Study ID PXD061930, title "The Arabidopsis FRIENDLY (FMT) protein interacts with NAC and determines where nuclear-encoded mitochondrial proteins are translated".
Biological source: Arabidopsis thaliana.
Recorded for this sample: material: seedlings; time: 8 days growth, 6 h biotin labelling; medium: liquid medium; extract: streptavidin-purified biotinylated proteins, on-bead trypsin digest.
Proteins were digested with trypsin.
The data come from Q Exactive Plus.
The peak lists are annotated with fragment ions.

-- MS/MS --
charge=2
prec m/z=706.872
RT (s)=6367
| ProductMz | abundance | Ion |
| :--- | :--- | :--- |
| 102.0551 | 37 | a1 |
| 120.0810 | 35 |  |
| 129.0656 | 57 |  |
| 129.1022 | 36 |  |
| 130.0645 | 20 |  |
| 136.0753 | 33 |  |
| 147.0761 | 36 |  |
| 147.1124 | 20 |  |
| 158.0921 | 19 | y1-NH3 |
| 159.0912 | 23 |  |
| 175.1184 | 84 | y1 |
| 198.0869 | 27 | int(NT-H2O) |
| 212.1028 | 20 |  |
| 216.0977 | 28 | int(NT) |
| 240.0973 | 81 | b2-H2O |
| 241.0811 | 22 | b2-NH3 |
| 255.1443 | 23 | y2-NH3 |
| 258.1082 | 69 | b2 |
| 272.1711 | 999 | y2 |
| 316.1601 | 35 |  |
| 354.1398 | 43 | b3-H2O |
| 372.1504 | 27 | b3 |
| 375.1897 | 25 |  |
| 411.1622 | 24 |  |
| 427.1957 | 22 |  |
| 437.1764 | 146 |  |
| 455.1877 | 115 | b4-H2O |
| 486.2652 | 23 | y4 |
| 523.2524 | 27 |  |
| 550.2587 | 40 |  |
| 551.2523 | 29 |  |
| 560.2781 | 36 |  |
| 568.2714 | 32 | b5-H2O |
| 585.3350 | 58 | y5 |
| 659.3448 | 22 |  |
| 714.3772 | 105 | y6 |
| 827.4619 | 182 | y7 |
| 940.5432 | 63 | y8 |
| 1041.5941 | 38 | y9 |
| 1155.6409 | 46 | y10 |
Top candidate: EQNTLLEVVDPR
Reliability: 99%
Other candidates: -
Mods: none
Formula: C60H101N17O22
Monoisotopic mass: 1411.7307 Da
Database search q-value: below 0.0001
Order not fixed by the main ion series: E1-Q2, V9-D10